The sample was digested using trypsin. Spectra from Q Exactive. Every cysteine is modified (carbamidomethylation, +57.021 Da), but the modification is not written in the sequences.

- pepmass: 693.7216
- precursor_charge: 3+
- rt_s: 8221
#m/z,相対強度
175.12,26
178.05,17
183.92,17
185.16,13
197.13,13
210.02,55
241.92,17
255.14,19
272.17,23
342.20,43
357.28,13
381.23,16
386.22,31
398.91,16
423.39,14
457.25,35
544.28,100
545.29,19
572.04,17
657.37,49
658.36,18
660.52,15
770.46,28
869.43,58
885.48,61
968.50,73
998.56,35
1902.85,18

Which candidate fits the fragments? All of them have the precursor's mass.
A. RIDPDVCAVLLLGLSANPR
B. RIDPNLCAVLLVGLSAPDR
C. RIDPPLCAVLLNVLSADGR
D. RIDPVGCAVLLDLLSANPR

The answer is D.

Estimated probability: 90%
Annotation:
mz,ion
175.12,y1
197.13,int PV
255.14,y2-NH3
272.17,y2
342.20,int LLD
386.22,y3
457.25,y4
544.28,y5
657.37,y6
770.46,y7
869.43,b8
885.48,y8
968.50,b9
998.56,y9